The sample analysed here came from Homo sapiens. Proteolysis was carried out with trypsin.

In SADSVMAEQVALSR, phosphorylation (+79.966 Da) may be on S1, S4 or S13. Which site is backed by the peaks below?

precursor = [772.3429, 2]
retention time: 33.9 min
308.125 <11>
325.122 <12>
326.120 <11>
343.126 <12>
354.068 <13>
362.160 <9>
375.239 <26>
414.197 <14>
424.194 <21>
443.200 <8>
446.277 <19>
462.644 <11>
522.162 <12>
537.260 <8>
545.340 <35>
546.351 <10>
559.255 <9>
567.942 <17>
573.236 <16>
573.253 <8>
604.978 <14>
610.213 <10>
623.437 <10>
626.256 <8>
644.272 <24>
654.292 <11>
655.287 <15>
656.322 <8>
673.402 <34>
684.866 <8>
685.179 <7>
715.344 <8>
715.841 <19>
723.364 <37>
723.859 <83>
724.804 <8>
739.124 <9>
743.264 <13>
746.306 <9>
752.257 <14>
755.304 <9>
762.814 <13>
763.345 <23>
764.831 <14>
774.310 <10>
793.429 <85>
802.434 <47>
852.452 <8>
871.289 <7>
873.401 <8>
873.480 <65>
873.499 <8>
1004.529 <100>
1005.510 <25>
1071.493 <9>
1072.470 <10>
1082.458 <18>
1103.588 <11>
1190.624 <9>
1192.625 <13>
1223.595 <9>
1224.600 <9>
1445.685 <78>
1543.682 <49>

The modification is on S1: S[Phospho]ADSVMAEQVALSR. A fit to b3 at 354.068 and y11 at 1190.624 is obtained with S1 and not with S4. The assignment to S1 agrees with y7 at 802.434, y8 at 873.480 and y9 at 1004.529, while the assignment to S13 does not.

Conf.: secure, 98%
Peaks accounted for: 375.24 = y3, 446.28 = y4, 545.34 = y5, 673.40 = y6, 802.43 = y7, 873.48 = y8, 1004.53 = y9, 1103.59 = y10, 1190.62 = y11, 354.07 = b3, 871.29 = b8, 343.13 = b4-H3PO4, 522.16 = b5-H2O, 573.24 = b6-H3PO4, 644.27 = b7-H3PO4, 1071.49 = b11-H3PO4, 723.36 = precursor-H3PO4++, 763.35 = precursor-H2O++, 1543.68 = precursor